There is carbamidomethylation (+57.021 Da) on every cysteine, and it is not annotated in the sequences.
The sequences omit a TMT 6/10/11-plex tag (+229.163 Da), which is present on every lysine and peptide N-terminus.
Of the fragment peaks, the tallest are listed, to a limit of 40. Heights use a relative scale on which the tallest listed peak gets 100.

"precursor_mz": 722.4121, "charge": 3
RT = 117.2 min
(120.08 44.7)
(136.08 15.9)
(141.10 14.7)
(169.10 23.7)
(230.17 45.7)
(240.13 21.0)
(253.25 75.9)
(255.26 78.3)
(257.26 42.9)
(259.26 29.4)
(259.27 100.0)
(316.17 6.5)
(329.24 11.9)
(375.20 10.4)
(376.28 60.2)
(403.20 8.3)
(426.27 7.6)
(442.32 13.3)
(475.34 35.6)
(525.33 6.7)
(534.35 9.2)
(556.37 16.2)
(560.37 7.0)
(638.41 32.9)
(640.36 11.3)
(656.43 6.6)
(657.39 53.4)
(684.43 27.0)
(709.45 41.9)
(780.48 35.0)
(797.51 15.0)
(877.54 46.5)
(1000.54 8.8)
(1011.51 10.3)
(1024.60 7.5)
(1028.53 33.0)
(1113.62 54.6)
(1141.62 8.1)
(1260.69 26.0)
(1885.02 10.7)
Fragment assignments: 376.28 -> y1, 475.34 -> y2, 638.41 -> y3, 709.45 -> y4, 780.48 -> y5, 877.54 -> y6, 1024.60 -> y7, 657.39 -> b4, 1028.53 -> b8, 1141.62 -> b9, 426.27 -> b2-NH3, 525.33 -> b3-NH3, 640.36 -> b4-NH3, 1011.51 -> b8-NH3, 1000.54 -> a8, 1113.62 -> a9, 141.10 -> int PA-CO, 169.10 -> int PA, 240.13 -> int PAA, 316.17 -> int FPA, 403.20 -> int PAAY, 120.08 -> imm(F), 136.08 -> imm(Y), 230.17 -> tag ion
Peptide: GRVN(deam)GQEGIFPAAYVK, 98%
Precursor mass error: +4.5 ppm; Bonds covered: 9 of 15; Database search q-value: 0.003; Protein: Growth factor receptor-binding protein 2 (MGAL_10B069296, A0A8B6FJI3); Position in protein: 201-216; Order not shown by the fragments: G1-N4, G5-G8

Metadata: Sampled organism(s): Mytilus galloprovincialis. Experimental condition: run type: fraction series; material: hemocytes; tmt mix: 5 control and 5 Vibrio splendidus infected pools; fraction: high pH fraction 6. Protease used: trypsin. The peptides were measured on LTQ Orbitrap Elite.